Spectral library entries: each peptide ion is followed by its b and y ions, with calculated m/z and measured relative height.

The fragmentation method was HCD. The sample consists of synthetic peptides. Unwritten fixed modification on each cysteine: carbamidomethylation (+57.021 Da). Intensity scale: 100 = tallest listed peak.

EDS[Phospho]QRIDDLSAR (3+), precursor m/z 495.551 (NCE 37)
167.098|2 y3++
175.119|51 y1
245.077|4 b2
246.156|20 y2
333.188|100 y3
446.272|63 y4
473.259|22 y8++
537.289|11 y9++
561.299|37 y5
676.326|41 y6
789.410|10 y7

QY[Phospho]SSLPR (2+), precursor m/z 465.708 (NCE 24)
175.119|7 y1
272.172|100 y2
372.096|35 b2
385.256|18 y3
459.128|2 b3
472.288|16 y4
559.320|39 y5
659.244|1 b5
802.349|10 y6

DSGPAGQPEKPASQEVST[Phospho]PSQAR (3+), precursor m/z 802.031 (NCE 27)
246.156|3 y2
279.653|2 y5++
357.140|3 b4
428.178|13 b5
463.211|4 y8++
485.199|8 b6
558.299|42 y5
613.258|34 b7
675.818|3 b14++
719.322|13 y13++
739.313|4 y6
740.339|9 b15++
783.370|7 y14++
789.873|5 b16++
826.345|30 y7
833.389|3 b17++
896.417|100 y16++
925.414|13 y8
988.957|20 y18++
1024.476|7 y19++
1054.456|7 y9
1222.570|3 b13
1437.637|4 y13

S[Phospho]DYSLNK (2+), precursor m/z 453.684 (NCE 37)
147.113|48 y1
261.156|100 y2
283.033|2 b2
312.671|2 y5++
374.240|33 y3
461.272|90 y4
624.335|29 y5
739.362|6 y6